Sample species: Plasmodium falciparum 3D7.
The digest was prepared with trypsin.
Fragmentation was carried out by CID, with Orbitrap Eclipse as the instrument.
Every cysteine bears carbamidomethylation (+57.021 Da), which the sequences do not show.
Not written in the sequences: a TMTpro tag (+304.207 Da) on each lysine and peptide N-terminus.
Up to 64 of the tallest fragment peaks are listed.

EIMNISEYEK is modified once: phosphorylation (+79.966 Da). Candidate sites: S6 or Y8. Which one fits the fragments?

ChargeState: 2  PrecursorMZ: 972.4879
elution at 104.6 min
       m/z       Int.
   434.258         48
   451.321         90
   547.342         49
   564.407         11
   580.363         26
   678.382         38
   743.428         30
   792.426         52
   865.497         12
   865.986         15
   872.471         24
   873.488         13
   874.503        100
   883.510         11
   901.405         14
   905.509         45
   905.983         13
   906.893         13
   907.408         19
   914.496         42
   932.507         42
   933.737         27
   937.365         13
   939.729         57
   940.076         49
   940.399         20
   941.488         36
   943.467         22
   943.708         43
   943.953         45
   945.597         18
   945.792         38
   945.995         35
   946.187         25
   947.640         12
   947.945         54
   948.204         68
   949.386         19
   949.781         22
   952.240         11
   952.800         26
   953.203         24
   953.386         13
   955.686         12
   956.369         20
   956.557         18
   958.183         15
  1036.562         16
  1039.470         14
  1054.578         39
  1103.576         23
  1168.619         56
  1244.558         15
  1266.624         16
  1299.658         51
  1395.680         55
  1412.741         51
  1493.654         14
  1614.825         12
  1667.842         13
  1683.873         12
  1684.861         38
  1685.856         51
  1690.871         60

The observation of y3 at 743.428 and y4 at 872.471 is consistent with S6 and inconsistent with Y8. S6 is the site: EIMNIS(ph)EYEK.

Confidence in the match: 0.99
Labelled peaks: {"y1": 451.321, "y7-H3PO4": 1168.619, "b9-H3PO4": 1395.680, "b4": 792.426, "y8-H3PO4": 1299.658, "y9-H3PO4": 1412.741, "b2": 547.342, "b1": 434.258, "b5": 905.509, "y6-H3PO4": 1054.578, "b3": 678.382, "y5-H3PO4": 941.488, "y3": 743.428, "y2": 580.363, "y4": 872.471, "b7-H3PO4": 1103.576, "b9": 1493.654, "y5": 1039.470}